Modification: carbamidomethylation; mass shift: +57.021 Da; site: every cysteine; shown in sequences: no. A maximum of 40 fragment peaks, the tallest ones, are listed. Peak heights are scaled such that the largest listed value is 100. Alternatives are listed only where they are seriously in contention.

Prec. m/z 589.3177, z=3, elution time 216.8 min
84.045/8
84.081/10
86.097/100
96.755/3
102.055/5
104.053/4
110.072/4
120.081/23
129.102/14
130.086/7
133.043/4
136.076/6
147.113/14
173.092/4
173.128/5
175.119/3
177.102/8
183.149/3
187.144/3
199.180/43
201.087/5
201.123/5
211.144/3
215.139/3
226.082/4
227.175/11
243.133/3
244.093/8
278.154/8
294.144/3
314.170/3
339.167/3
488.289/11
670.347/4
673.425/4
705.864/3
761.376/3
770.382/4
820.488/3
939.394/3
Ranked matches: {"LIEALCAEHQIPLMK": "90%"}
Calculated mass: 1764.9266 Da
Precursor error: +2.6 ppm
Explained intensity: 77%
Backbone bonds with an ion: 6 of 14
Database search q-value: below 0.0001
From protein: 40S ribosomal protein S12 (TRIADDRAFT_36212, B3S0X8)
Protein positions: 75-89
Neutral mass: 1764.931 Da
Order not fixed by the main ion series: L5-I11, P12-L13
Marked peaks:
  84.045 imm. E-18
  84.081 imm. K-17
  86.097 imm. L/I
  102.055 imm. E
  104.053 imm. M
  110.072 imm. H
  129.102 y1-18
  130.086 y1-17
  133.043 imm. C(cam)
  147.113 y1
  173.092 int(EA-28)
  183.149 int(IP-28)
  199.180 a2
  201.087 int(EA)
  211.144 int(IP)
  215.139 int(IE-28)
  227.175 b2
  243.133 int(IE)
  278.154 y2
  314.170 int(IEA)
  488.289 y4
  670.347 y11^2+
  705.864 y12^2+
  761.376 y13-18^2+
  770.382 y13^2+

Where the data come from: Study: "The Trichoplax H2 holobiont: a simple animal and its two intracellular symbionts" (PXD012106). Organism: Trichoplax sp. H2. Experimental condition: material: whole animals. The proteins were cleaved with trypsin. Acquisition details: instrument Q Exactive, fragmentation HCD.